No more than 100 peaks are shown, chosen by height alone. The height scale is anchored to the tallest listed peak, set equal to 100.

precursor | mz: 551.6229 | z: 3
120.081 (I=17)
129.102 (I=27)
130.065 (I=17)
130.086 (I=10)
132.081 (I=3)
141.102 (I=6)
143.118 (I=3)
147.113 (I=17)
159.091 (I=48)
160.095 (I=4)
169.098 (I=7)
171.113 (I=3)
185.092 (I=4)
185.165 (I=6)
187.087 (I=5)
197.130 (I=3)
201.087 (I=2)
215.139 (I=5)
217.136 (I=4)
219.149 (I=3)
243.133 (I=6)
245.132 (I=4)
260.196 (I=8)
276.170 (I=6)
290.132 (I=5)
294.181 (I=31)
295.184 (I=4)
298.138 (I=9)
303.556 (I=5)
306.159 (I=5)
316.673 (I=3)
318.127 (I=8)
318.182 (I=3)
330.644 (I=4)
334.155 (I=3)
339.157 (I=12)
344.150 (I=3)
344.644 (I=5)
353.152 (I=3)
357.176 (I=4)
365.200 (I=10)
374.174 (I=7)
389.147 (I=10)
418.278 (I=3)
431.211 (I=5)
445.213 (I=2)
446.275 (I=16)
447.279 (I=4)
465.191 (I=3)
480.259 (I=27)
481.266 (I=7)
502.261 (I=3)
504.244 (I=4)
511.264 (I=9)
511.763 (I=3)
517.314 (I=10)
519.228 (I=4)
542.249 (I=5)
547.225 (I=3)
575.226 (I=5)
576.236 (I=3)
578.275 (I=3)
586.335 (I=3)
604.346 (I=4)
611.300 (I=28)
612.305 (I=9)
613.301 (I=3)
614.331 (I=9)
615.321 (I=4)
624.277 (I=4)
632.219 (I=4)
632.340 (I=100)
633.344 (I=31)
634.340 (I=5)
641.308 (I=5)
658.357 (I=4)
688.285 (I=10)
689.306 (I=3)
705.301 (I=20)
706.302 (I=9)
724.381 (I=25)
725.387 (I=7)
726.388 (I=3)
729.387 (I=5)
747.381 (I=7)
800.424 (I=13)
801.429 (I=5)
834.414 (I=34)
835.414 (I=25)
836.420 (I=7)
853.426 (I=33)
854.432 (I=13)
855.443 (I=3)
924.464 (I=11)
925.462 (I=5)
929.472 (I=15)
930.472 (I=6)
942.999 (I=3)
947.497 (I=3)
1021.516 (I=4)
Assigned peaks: y1 at 147.113, y2 at 294.181, y3 at 480.259, y4 at 611.300, y5 at 724.381, y6 at 853.426, y7 at 924.464, y8 at 1021.516, y8^2+ at 511.264, b2 at 276.170, b4 at 446.275, b5 at 517.314, b6 at 632.340, b6^2+ at 316.673, b7 at 729.387, b7^2+ at 365.200, b8 at 800.424, b9 at 929.472, y1-18 at 129.102, y1-17 at 130.086, y8-18^2+ at 502.261, b6-18 at 614.331, a4 at 418.278, a6 at 604.346, internal PA-28 at 141.102, internal GI-28 at 143.118, internal PA at 169.098, internal GI at 171.113, internal AE at 201.087, internal EI-28 at 215.139, internal IM-28 at 217.136, internal EI at 243.133, internal IM at 245.132, internal MW-28 at 290.132, internal PAE at 298.138, internal WF-28 at 306.159, internal MW at 318.127, internal FGI at 318.182, internal WF at 334.155, internal GIAD at 357.176, internal EIM at 374.174, internal IMW at 431.211, internal AEIM at 445.213, internal MWF at 465.191, internal IMWF at 578.275, imm F at 120.081, imm W at 159.091, imm W isotope at 160.095, y2 isotope at 295.184, b4 isotope at 447.279, y3 isotope at 481.266, y8^2+ isotope at 511.763, y4 isotope at 612.305, b6 isotope at 633.344, y5 isotope at 725.387, y5 2nd isotope at 726.388, b8 isotope at 801.429, y6 isotope at 854.432, y6 2nd isotope at 855.443, y7 isotope at 925.462, b9 isotope at 930.472
Ranking:
#1 KFGIADPAEIMWFK | high, 99%
PTMs: none
Molecular formula: C80H117N17O19S
Calculated monoisotopic mass: 1651.8432 Da
Mass error: +2.2 ppm
Protein: Peroxisomal acyl-coenzyme A oxidase 1 (ACOX1, Q3SZP5)
Species: Bos taurus
Measured neutral mass: 1651.847 Da
Order taken from the database: K1-F2, G3-I4
Looks chimeric with: KM[+15.9949]ENWLSDWWLK/3 at m/z 551.27, with y2 at 260.196, b5 at 705.301, y5 at 747.381, y6 at 834.414, y7 at 947.497

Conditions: Sample species: Bos taurus. The digestion used trypsin. Spectra were acquired on Q Exactive HF.